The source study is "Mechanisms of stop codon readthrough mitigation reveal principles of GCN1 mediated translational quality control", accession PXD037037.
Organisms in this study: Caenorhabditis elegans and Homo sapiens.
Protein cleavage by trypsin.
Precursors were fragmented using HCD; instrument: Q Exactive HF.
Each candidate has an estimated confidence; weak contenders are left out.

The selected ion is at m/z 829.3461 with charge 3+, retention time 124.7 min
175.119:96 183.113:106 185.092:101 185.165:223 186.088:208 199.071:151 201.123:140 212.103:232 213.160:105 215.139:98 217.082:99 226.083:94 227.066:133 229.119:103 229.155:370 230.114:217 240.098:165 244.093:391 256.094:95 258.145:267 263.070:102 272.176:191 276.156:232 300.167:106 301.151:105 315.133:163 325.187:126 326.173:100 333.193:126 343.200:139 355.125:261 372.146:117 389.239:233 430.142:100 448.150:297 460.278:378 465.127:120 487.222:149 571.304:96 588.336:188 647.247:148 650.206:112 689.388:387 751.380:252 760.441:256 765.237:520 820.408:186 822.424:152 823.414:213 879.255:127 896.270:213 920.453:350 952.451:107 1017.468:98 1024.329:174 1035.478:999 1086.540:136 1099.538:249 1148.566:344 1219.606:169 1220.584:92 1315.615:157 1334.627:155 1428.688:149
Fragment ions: 276.156 = y2, 389.239 = y3, 460.278 = y4, 588.336 = y5, 689.388 = y6, 920.453 = y8, 1035.478 = y9, 1148.566 = y10, 1219.606 = y11, 1334.627 = y12, 186.088 = b2, 448.150 = b4, 650.206 = b6, 765.237 = b7, 896.270 = b8, 1024.329 = b9, 258.145 = y2-18, 571.304 = y5-17, 1017.468 = y9-18, 430.142 = b4-18, 879.255 = b8-17, 201.123 = int(ID-28), 212.103 = int(TQ-18), 229.119 = int(ID), 230.114 = int(TQ), 244.093 = int(QD), 263.070 = int(DM[Oxidation]), 301.151 = int(ATQ), 315.133 = int(QDA), 465.127 = int(DM[Oxidation]SD)
Peptide: NADM[Oxidation]SDDMQQDAIDC[Carbamidomethyl]ATQALEK
Match confidence: 99%
Mods: oxidation on M4 and carbamidomethylation on C15 | Molecular formula: C96H156N28O43S3 | Mass error: +4.9 ppm | Cleavages seen: 16 of 21 | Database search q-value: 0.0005 | Neutral mass: 2485.016 Da | Residues whose order the peaks leave open: N1-A2, D3-M4, S5-D6, C15-A16, E21-K22